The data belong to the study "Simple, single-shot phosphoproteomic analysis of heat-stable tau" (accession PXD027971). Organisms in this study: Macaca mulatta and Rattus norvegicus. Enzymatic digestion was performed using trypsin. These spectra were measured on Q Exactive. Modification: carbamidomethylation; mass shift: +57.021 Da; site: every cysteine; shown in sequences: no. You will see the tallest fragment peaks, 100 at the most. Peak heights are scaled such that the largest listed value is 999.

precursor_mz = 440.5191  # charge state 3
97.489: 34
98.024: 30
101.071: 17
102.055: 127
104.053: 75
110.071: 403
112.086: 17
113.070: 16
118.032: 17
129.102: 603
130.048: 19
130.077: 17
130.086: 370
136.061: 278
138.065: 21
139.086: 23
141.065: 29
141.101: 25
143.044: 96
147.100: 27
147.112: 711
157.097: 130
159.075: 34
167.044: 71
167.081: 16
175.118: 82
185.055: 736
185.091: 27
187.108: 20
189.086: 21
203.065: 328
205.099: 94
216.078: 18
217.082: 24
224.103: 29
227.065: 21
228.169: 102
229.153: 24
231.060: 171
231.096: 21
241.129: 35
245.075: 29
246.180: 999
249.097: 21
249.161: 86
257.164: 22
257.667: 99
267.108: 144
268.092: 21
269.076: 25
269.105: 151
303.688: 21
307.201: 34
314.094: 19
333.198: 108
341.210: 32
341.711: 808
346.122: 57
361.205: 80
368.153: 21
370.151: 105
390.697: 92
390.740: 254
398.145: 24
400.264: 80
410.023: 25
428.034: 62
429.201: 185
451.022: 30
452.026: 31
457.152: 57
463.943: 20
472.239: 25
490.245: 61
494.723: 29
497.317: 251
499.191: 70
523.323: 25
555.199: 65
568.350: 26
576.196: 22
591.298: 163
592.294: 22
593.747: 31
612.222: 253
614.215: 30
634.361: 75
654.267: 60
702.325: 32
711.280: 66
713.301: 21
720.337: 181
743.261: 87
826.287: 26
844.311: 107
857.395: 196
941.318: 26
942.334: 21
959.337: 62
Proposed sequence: DDTMHETEDVK [0.99]
Elemental formula: C52H82N14O24S
Monoisotopic mass: 1318.5347 Da
Share of listed intensity explained: 49%
Cleavages seen: 9 of 10
Neutral mass: 1318.535 Da
Residues the ladder does not order: none
Fragment annotation: y(1) = 147.11, y(2) = 246.18, y(3) = 361.21, y(4) = 490.25, y(5) = 591.30, y(6) = 720.34, y(7) = 857.40, y(7) 2+ = 429.20, y(8) 2+ = 494.72, b(2) = 231.06, b(8) = 959.34, y(1)-H2O = 129.10, y(1)-NH3 = 130.09, y(2)-H2O = 228.17, y(2)-NH3 = 229.15, y(4)-H2O = 472.24, y(6)-H2O = 702.33, y(10)-H2O 2+ = 593.75, b(3)-H2O = 314.09, b(8)-H2O = 941.32, a(2) = 203.07, TED internal = 346.12, HET internal = 368.15, TMH internal = 370.15, MHE internal = 398.15, TMHE internal = 499.19, imm. E = 102.06, imm. M = 104.05, imm. H = 110.07